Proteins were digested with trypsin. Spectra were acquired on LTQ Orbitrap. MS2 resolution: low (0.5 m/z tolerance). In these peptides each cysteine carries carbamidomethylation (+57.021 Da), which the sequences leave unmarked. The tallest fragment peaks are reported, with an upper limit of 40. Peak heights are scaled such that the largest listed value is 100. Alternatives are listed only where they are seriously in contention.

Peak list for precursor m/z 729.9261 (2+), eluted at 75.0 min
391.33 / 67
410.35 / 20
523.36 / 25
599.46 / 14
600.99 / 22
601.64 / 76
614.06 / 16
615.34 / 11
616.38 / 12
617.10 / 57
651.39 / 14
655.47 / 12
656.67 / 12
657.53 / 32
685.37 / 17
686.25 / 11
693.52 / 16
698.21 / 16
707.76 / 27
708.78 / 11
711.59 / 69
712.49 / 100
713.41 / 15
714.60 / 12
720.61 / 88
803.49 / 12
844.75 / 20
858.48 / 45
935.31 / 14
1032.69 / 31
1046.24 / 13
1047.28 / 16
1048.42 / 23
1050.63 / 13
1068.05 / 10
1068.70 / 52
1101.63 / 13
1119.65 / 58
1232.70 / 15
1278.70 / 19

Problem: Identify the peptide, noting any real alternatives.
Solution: LLISGMDQPLPLR(+6.02) (99%)

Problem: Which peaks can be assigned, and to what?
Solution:
391.33	y3
601.64	y5
844.75	y7
1032.69	y9
1119.65	y10
1232.70	y11
617.10	y11++
615.34	b6
858.48	b8
1068.70	b10
1278.70	b12
1101.63	y10-H2O
1050.63	b10-H2O
712.49	b7-H2O or y6-NH3
720.61	prec-H2O++

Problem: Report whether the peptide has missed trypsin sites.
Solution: Missed sites: 0.

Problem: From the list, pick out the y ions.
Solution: y3, y5, y7, y9, y10 and y11.

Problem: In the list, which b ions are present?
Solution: b6, b8, b10 and b12.

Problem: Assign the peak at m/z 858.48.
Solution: mz=858.48; ion=b8; description=the first 8 residues (LLISGMDQ), charge 1+